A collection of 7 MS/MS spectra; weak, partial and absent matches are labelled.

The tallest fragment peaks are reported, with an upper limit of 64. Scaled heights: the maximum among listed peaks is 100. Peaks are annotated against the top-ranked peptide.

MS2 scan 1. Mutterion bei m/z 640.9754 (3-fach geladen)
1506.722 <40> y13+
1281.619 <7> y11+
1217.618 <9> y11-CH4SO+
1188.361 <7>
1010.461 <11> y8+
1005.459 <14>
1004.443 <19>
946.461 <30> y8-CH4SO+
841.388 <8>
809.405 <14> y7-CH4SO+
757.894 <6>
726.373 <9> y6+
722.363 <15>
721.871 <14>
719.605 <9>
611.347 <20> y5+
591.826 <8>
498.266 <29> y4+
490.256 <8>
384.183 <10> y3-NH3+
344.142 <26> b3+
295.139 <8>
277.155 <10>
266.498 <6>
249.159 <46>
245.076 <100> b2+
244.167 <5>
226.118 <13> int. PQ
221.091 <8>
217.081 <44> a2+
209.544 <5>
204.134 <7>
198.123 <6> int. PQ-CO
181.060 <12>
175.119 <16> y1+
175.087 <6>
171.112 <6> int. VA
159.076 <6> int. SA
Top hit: DEVAPQSAIHM[Oxidation]DLPPER
Reliability: high, 99%
Alternatives: none
Mods: oxidation on M11
Calculated monoisotopic mass: 1919.9047 Da
Precursor mass error: -0.2 ppm
Cleavages seen: 9 of 16
Organism: Homo sapiens
Order not fixed by the main ion series: D1-E2, P5-Q6, S7-I9, H10-M11, P14-E16

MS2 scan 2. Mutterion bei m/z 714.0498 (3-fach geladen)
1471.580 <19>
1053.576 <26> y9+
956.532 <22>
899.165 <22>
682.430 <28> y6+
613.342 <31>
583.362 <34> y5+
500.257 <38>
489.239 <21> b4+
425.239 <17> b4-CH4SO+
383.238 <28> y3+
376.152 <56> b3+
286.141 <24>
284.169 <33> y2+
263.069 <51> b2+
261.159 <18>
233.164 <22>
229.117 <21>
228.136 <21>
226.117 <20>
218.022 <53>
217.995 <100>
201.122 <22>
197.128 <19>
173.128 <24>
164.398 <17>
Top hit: M[Oxidation]DILLNGNTVEELVTVVHK
Reliability: fairly high, 90%
Alternatives: none
Mods: oxidation on M1
Calculated monoisotopic mass: 2139.1246 Da
Precursor mass error: +1.4 ppm
Cleavages seen: 8 of 18
Organism: Homo sapiens
Order not fixed by the main ion series: M1-D2, L5-V10, E11-L13, T15-V16, H18-K19

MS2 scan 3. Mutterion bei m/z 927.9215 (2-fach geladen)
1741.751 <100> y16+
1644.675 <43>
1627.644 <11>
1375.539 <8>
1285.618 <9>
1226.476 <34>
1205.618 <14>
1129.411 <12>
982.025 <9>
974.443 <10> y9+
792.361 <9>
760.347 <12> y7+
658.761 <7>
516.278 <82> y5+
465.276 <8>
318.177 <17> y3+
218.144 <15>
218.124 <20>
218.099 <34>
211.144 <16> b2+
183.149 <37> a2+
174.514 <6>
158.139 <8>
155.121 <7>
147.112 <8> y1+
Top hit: LPPNTNDEVDEDPTGNK
Reliability: fairly high, 90%
Alternatives: none
Mods: none
Calculated monoisotopic mass: 1853.8279 Da
Precursor mass error: +0.3 ppm
Cleavages seen: 7 of 16
Organism: Homo sapiens
Order not fixed by the main ion series: P3-E8, V9-D10, E11-D12, P13-T14, G15-N16

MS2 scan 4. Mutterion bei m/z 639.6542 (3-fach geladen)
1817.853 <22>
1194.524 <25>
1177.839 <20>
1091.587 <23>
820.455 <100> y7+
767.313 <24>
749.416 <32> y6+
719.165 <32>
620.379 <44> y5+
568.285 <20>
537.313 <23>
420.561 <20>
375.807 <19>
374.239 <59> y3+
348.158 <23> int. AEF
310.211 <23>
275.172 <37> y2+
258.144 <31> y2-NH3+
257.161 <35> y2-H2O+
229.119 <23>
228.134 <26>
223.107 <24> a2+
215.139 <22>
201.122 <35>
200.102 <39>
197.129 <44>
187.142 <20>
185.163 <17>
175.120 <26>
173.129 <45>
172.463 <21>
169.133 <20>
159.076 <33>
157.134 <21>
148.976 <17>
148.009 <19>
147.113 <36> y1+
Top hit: YSTDESITSLAEFVVQK
Reliability: fairly high, 90%
Alternatives: none
Mods: none
Calculated monoisotopic mass: 1915.9415 Da
Precursor mass error: -0.4 ppm
Cleavages seen: 6 of 16
Organism: Homo sapiens
Order not fixed by the main ion series: Y1-L10, F13-V14

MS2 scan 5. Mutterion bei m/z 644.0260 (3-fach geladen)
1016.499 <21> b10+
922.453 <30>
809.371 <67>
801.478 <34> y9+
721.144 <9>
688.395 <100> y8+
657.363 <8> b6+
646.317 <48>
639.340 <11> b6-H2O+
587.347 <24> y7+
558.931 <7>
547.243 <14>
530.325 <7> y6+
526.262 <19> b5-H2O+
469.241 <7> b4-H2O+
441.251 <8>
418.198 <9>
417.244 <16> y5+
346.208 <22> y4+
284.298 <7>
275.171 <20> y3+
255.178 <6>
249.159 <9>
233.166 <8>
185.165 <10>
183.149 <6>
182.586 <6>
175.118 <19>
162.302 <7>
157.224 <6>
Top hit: EPLFGISTGNLITGLAAGAK
Reliability: fairly high, 90%
Alternatives: none
Mods: none
Calculated monoisotopic mass: 1929.0571 Da
Precursor mass error: -0.5 ppm
Cleavages seen: 9 of 19
Organism: Homo sapiens
Order not fixed by the main ion series: E1-I6, S7-N10, G18-K20

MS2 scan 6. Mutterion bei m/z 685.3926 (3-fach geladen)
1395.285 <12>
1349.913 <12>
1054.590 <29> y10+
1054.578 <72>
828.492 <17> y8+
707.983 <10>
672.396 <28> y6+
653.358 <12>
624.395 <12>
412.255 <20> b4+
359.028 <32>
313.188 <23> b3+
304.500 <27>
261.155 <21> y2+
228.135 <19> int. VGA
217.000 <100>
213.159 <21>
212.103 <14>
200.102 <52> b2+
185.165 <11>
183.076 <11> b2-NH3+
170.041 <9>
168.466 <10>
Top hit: AQLVLVGATFPEGVGQLLNK
Reliability: fairly high, 90%
Alternatives: none
Mods: none
Calculated monoisotopic mass: 2053.1572 Da
Precursor mass error: -0.6 ppm
Cleavages seen: 7 of 19
Organism: Homo sapiens
Order not fixed by the main ion series: A1-Q2, L5-F10, P11-E12, G13-V14, G15-L18, N19-K20

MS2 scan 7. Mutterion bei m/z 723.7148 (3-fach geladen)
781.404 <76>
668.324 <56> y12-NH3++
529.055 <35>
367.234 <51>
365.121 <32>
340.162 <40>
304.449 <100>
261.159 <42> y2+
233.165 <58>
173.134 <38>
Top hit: IKSIYDPM[Oxidation]GVKSLESMLNK
Reliability: very low, 30%
Alternatives: IKSIYDPMGVKSLESM[Oxidation]LNK (very low, 30%)

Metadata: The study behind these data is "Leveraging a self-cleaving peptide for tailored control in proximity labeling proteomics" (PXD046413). Species of origin: Homo sapiens. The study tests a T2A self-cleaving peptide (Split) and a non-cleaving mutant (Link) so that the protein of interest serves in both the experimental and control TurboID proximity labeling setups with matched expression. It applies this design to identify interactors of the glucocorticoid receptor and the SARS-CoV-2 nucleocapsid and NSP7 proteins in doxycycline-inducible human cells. Proteins were proteolysed with trypsin. Data acquired on Q Exactive HF. Fragment m/z values are singly charged equivalents where a charge could be assigned, and as recorded otherwise.